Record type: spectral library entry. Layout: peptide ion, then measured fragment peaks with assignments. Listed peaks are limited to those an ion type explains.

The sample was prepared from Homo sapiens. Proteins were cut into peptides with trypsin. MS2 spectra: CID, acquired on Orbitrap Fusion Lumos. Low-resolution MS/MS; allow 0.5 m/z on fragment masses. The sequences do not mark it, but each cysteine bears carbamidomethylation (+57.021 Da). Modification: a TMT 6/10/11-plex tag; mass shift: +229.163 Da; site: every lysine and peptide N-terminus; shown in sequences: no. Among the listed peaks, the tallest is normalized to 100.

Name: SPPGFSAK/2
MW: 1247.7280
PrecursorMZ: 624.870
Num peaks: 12
289.21 8 a1
317.27 26 b1
376.31 22 y1
418.55 9 y6(2+)
466.82 84 y7(2+)
534.44 9 y3
568.36 8 b4
616.03 100 p-H2O(2+)
738.55 4 y5
835.50 10 y6
932.61 58 y7
933.52 6 y7+i
Confidence in the match: 0.98

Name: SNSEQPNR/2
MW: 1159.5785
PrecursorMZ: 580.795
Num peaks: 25
175.20 2 y1
317.28 3 b1
369.21 13 y3-NH3
370.18 1 y3-NH3+i
386.27 7 y3
431.29 4 b2
496.32 7 y4-H2O
497.34 9 y4-NH3
514.36 38 y4
515.53 2 y4+i
518.38 6 b3
572.12 100 p-H2O(2+)
619.45 6 a4
629.33 3 b4-H2O
643.39 2 y5
647.39 47 b4
648.36 2 b4+i
730.40 6 y6
747.46 5 a5
757.46 3 b5-H2O
775.47 47 b5
776.43 4 b5+i
844.43 6 y7
986.50 16 b7
987.49 3 b7+i
Confidence in the match: 0.99

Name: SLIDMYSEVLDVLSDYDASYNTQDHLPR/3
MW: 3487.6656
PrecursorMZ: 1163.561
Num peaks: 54
476.89 22 b6(2+)
522.43 35 y4
543.37 17 b3
637.32 17 y5
651.29 29 y11(2+)
658.42 67 b4
691.02 26 b10(2+)
709.10 20 y12(2+)
765.47 16 y6
789.48 62 b5
790.37 38 b5+i
798.03 17 b12(2+)
866.54 25 y7
891.44 19 y15(2+)
948.08 19 y16(2+)
952.51 64 b6
953.49 20 b6+i
980.52 44 y8
981.49 19 y8+i
997.60 49 y17(2+)
1039.58 19 b7
1143.51 37 y9
1144.61 15 y9+i
1150.45 20 b8-H2O
1168.61 38 b8
1169.55 21 b8+i
1230.55 55 y10
1231.51 32 y10+i
1267.66 66 b9
1268.70 39 b9+i
1301.58 36 y11
1302.65 30 y11+i
1380.69 30 b10
1381.69 27 b10+i
1416.58 83 y12
1417.62 31 y12+i
1495.67 75 b11
1496.68 44 b11+i
1552.55 18 b25(2+)
1579.64 33 y13
1580.68 19 y13+i
1594.80 62 b12
1595.80 51 b12+i
1609.51 100 b26(2+)
1677.72 15 y14-NH3
1694.67 27 y14
1707.86 38 b13
1708.79 26 b13+i
1781.74 47 y15
1782.79 47 y15+i
1894.84 31 y16
1895.81 22 y16+i
1909.87 25 b15
1910.90 20 b15+i
Confidence in the match: 0.99

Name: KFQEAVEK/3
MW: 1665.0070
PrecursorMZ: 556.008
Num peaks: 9
376.27 66 y1
377.25 14 y1+i
487.30 22 y2-H2O or b4-H2O(2+)
496.46 95 b4(2+)
505.36 57 y2
531.84 70 b5(2+)
550.28 100 p-H2O(3+)
604.46 33 y3
675.51 28 y4
Confidence in the match: 0.99

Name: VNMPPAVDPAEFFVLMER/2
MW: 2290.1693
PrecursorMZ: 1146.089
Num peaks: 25
443.32 8 b2
546.37 9 a3
574.32 19 b3
839.43 6 b6
859.61 12 y15(2+)
938.62 8 b7
939.67 3 b7+i
941.53 7 y7
1036.61 5 b8-NH3
1053.61 56 b8
1054.70 3 b8+i
1070.49 6 y8
1133.62 4 b9-NH3
1238.57 100 y10
1239.59 14 y10+i
1332.71 4 b11-H2O
1350.68 7 b11
1353.66 16 y11
1354.65 3 y11+i
1452.75 3 y12
1620.73 11 y14
1717.84 44 y15
1718.89 10 y15+i
1744.01 5 b14
1962.89 6 y17
Confidence in the match: 0.99